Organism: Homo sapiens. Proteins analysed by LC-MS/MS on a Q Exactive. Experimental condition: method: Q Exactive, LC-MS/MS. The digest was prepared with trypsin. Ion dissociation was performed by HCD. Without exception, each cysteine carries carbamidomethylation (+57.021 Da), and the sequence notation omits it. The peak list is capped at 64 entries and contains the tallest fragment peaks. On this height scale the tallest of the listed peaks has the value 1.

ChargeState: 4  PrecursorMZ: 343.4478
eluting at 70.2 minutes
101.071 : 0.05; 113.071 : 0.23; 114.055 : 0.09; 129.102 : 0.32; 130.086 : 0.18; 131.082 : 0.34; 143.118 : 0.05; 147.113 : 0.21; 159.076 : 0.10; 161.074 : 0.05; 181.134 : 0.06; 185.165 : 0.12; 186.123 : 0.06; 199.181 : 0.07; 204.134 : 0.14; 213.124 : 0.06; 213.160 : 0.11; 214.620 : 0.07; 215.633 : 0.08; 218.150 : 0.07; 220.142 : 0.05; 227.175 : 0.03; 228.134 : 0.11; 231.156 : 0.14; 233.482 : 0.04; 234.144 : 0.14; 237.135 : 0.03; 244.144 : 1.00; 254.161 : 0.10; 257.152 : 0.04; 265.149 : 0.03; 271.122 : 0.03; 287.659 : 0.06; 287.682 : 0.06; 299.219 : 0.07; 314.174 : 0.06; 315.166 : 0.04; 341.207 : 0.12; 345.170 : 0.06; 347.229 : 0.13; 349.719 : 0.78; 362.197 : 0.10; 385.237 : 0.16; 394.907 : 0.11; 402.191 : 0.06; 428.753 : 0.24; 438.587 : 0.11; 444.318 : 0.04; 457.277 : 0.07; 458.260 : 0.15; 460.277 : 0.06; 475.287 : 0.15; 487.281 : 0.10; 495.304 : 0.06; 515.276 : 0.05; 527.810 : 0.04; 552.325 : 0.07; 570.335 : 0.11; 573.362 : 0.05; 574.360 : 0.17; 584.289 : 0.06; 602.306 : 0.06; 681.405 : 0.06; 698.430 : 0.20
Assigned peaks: 349.719 y6²⁺, 129.102 y1-H2O, 428.753 y8²⁺, 147.113 y1, 698.430 y6, 130.086 y1-NH3, 385.237 y7²⁺, 204.134 y2, 341.207 y6-NH3²⁺, 394.907 y11³⁺, 438.587 y12³⁺, 487.281 a5, 552.325 internal-PRIQG, 402.191 b4, 681.405 y6-NH3, 495.304 internal-PRIQ, 345.170 b3, 186.123 y2-H2O, 602.306 b6, 515.276 b5, 161.074 a2, 101.071 immonium Q, 315.166 y3-NH3, 233.482 y6³⁺
Best match: GMRGLSAPRIQGK - 0.99
Chemical formula: C57H103N21O16S | Calculated mass: 1369.7612 Da | Precursor mass error: +0.6 ppm | Share of listed intensity explained: 42% | Backbone bonds with an ion: 9 of 12 | From protein: Glutaryl-CoA dehydrogenase, mitochondrial (GCDH, Q92947) | Taxon: Homo sapiens | Neutral mass: 1369.762 Da